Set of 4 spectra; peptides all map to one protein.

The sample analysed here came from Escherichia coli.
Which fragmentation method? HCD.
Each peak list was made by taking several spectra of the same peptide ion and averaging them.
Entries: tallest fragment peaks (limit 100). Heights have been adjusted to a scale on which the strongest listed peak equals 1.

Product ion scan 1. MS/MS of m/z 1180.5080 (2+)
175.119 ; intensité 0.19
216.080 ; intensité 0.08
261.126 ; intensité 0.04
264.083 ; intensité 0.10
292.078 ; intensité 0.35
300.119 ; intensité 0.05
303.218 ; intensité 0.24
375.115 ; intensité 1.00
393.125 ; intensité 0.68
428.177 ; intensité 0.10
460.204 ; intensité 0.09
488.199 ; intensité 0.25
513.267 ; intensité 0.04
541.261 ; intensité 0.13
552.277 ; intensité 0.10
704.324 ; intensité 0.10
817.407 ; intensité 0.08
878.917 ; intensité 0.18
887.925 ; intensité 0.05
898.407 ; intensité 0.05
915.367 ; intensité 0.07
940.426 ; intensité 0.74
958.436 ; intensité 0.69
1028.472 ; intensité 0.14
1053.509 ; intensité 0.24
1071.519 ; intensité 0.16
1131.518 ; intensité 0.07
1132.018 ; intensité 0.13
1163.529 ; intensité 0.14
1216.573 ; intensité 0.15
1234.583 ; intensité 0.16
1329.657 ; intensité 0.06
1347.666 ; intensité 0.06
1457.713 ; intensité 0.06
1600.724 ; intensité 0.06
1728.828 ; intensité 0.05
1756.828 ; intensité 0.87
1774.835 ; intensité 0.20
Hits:
  C[+57.0215]MTIPS[+79.9663]DQLYLPGHDYVDR - 0.98
Interpreted peaks: y(1) = 175.119, a(2) = 264.083, b(2) = 292.078, b(3)-18 = 375.115, b(3) = 393.125, b(4)-18 = 488.199, y(4) = 552.277, y(15)-98^2+ = 878.917, b(8)-98 = 915.367, y(8)-18 = 940.426, y(8) = 958.436, y(9)-18 = 1053.509, y(9) = 1071.519, p-98^2+ = 1131.518, p-98^2+ M+1 = 1132.018, y(10)-18 = 1216.573, y(10) = 1234.583, y(11)-18 = 1329.657, y(11) = 1347.666, y(12)-18 = 1457.713, y(15)-98 = 1756.828

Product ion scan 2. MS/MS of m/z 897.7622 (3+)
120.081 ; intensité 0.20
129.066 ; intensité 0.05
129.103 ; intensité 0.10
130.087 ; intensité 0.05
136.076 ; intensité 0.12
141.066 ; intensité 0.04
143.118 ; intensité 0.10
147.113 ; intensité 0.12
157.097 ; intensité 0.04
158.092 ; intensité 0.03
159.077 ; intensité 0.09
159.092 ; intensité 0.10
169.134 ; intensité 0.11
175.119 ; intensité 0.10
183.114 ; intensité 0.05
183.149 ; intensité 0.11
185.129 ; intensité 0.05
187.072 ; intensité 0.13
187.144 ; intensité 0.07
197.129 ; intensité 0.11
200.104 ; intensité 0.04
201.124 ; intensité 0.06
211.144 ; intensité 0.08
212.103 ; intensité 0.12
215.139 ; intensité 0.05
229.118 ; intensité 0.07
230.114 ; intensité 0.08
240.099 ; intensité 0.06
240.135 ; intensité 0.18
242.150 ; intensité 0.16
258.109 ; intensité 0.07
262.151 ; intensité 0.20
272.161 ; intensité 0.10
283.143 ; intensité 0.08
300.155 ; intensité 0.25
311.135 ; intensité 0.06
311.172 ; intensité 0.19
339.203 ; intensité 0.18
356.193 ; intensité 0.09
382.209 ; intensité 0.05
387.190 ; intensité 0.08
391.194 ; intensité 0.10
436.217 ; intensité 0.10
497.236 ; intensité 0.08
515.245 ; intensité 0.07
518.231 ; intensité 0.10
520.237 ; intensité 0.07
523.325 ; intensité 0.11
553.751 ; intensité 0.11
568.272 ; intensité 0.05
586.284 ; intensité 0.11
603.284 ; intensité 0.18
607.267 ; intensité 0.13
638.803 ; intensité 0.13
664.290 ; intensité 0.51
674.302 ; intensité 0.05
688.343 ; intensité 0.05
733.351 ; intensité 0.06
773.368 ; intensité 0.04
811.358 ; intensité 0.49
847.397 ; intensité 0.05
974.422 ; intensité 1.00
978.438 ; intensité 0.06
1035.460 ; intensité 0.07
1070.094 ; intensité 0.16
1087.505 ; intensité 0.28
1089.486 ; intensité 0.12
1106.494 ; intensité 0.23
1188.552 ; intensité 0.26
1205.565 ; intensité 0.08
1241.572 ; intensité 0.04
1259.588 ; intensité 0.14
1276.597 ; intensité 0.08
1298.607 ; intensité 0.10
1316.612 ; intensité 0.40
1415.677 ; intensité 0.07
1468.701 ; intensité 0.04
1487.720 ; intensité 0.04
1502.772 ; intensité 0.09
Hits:
  ASVEQAFNMGAVAVGATIYFGSEESR - 0.99
Interpreted peaks: immonium F = 120.081, int. GA = 129.066, int. VG-28 = 129.103, immonium Y = 136.076, b(2)-18 = 141.066, int. VG = 157.097, y(1)-17 = 158.092, b(2) = 159.077, y(1) = 175.119, int. TI-28 = 187.144, int. TI-18 = 197.129, int. QA = 200.104, int. VE-28 = 201.124, int. GAT-18 = 212.103, int. TI = 215.139, int. VE = 229.118, int. GAT = 230.114, int. EQ-18 = 240.099, b(3)-18 = 240.135, int. AVA = 242.150, int. EQ = 258.109, y(2) = 262.151, int. YF-28 = 283.143, int. YF = 311.135, b(4) = 387.190, y(3) = 391.194, b(5)-18 = 497.236, b(5) = 515.245, y(4) = 520.237, b(6)-18 = 568.272, b(6) = 586.284, y(5) = 607.267, y(6) = 664.290, b(7) = 733.351, y(7) = 811.358, b(8) = 847.397, y(8) = 974.422, b(9) = 978.438, b(10) = 1035.460, y(9) = 1087.505, b(11) = 1106.494, y(10) = 1188.552, b(12) = 1205.565, y(11)-18 = 1241.572, y(11) = 1259.588, b(13) = 1276.597, y(12)-18 = 1298.607, y(12) = 1316.612, y(13) = 1415.677, y(14)-18 = 1468.701

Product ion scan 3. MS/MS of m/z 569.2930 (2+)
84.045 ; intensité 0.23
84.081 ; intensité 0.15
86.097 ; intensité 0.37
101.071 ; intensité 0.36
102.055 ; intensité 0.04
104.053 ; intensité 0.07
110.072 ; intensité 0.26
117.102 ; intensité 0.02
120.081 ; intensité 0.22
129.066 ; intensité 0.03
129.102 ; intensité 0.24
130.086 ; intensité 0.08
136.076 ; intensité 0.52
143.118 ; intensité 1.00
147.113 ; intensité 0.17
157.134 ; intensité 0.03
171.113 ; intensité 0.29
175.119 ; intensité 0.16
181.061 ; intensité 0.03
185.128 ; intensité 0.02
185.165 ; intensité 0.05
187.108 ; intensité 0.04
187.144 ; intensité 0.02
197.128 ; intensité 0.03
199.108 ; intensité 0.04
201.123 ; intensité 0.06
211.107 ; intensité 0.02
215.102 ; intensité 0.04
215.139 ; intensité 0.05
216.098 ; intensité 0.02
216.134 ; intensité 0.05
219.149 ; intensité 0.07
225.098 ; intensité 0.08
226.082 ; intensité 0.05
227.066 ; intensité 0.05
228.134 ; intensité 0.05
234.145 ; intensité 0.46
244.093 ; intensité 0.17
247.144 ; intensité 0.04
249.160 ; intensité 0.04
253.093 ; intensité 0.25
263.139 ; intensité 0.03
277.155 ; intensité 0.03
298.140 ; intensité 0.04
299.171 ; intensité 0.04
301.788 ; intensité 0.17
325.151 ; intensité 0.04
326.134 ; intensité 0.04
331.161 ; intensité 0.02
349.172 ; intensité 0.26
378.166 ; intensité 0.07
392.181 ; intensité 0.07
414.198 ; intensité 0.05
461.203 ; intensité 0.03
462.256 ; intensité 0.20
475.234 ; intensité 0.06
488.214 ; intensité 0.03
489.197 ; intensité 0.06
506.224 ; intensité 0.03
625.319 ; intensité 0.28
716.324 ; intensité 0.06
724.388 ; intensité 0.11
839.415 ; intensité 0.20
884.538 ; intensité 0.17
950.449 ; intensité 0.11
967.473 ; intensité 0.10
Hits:
  AVQDVYLDSK - 0.99
Interpreted peaks: immonium Q-17 = 84.045, immonium K-17 = 84.081, immonium L/I = 86.097, immonium Q = 101.071, y(1)-18 = 129.102, y(1)-17 = 130.086, immonium Y = 136.076, a(2) = 143.118, y(1) = 147.113, b(2) = 171.113, int. DV-28 = 187.108, int. DV = 215.102, int. QD-28 = 216.098, y(2)-18 = 216.134, int. VQ = 228.134, y(2) = 234.145, int. QD = 244.093, int. YL-28 = 249.160, int. VY = 263.139, int. YL = 277.155, b(3) = 299.171, y(3)-18 = 331.161, y(3) = 349.172, int. DVY = 378.166, int. YLD = 392.181, b(4) = 414.198, y(4) = 462.256, y(8)-18^2+ = 475.234, int. QDVY = 506.224, y(5) = 625.319, y(6) = 724.388, y(7) = 839.415, y(8)-17 = 950.449, y(8) = 967.473

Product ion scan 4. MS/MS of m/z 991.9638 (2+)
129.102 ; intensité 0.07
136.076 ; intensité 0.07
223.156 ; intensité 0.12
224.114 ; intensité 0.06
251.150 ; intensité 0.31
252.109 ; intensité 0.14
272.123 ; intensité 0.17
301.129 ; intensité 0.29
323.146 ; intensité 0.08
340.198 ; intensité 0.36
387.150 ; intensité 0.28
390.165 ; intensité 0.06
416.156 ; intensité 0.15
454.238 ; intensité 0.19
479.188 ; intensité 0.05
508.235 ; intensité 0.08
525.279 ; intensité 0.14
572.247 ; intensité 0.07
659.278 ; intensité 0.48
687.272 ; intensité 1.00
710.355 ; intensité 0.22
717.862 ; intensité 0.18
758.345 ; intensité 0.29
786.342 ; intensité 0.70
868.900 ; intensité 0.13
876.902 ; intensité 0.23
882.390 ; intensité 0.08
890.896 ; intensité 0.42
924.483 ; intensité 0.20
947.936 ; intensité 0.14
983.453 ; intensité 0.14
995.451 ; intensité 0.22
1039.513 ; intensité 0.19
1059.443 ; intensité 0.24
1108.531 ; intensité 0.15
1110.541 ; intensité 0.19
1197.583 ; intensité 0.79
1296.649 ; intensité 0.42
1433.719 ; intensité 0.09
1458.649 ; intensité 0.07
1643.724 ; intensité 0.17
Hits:
  DGVDYHVSADLTGQANHLA - 0.99
Interpreted peaks: immonium Y = 136.076, int. HL-28 = 223.156, int. NH-28 = 224.114, int. HL = 251.150, int. NH = 252.109, b(3) = 272.123, int. YH = 301.129, int. ANH = 323.146, y(3) = 340.198, b(4) = 387.150, int. DYH = 416.156, y(4) = 454.238, y(5) = 525.279, a(6) = 659.278, b(6) = 687.272, y(7) = 710.355, a(7) = 758.345, b(7) = 786.342, b(17)-17^2+ = 882.390, b(17)^2+ = 890.896, y(9) = 924.483, p-17^2+ = 983.453, y(10) = 1039.513, b(10) = 1059.443, y(11) = 1110.541, y(12) = 1197.583, y(13) = 1296.649, y(14) = 1433.719, b(14) = 1458.649, b(16) = 1643.724

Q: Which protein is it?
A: Fructose-bisphosphate aldolase class 1 (fbaB, P0A991).

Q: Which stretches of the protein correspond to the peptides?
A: CMTIPSDQLYLPGHDYVDR (20-38), ASVEQAFNMGAVAVGATIYFGSEESR (151-176), DGVDYHVSADLTGQANHLA (210-228), AVQDVYLDSK (337-346).

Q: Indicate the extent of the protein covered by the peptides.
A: 74 of 350 residues; coverage 21%.